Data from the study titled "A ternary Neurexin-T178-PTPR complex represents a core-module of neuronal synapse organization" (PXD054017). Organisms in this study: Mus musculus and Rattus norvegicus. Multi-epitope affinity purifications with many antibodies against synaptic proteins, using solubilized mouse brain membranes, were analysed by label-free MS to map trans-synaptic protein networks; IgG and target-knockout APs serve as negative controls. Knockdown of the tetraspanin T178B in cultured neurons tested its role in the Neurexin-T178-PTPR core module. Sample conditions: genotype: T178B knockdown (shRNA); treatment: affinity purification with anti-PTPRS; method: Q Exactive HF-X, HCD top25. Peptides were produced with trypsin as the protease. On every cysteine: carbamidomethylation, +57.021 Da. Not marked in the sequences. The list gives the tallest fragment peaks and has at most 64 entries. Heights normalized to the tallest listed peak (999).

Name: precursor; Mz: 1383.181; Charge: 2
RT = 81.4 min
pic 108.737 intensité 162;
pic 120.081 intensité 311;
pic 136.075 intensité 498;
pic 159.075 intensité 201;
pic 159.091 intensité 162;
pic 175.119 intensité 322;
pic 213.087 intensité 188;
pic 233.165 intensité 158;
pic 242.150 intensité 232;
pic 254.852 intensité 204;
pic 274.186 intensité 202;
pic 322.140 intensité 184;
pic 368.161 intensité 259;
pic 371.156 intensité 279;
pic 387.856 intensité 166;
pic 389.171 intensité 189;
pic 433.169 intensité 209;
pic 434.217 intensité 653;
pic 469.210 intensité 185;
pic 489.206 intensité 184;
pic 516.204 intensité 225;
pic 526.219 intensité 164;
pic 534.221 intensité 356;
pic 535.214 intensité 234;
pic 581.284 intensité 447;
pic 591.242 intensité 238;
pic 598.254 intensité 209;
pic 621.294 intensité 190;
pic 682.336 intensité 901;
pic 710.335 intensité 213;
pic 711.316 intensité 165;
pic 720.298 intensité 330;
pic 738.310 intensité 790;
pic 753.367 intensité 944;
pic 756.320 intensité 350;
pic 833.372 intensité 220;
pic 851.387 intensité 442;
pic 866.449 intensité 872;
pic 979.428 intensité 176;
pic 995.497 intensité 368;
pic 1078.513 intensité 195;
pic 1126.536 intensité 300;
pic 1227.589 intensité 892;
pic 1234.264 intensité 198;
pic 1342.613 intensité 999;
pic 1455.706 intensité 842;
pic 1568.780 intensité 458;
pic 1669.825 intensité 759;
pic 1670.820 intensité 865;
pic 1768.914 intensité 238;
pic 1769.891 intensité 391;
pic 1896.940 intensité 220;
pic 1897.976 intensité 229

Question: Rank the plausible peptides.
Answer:
1) GTETYGFIQVTLLDTMELATFCVR, probability 99%

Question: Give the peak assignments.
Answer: y1 (175.12); y2 (274.19); y3 (434.22); y4 (581.28); y5 (682.34); y6 (753.37); y7 (866.45); y8 (995.50); y9 (1126.54); y10 (1227.59); y11 (1342.61); y12 (1455.71); y13 (1568.78); y14 (1669.83); y15 (1768.91); y16 (1896.94); b2 (159.08); b4 (389.17); b7 (756.32); b4-H2O (371.16); b5-H2O (534.22); b6-H2O (591.24); b7-H2O (738.31); b8-H2O (851.39); b10-H2O (1078.51); internal-IQ (242.15); internal-TYG (322.14); internal-YGF (368.16); internal-TYGF (469.21); immonium F (120.08); immonium Y (136.08); y14 M+1 (1670.82)

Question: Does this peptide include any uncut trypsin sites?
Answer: None were missed.

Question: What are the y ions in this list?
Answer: y1, y2, y3, y4, y5, y6, y7, y8, y9, y10, y11, y12, y13, y14, y15 and y16.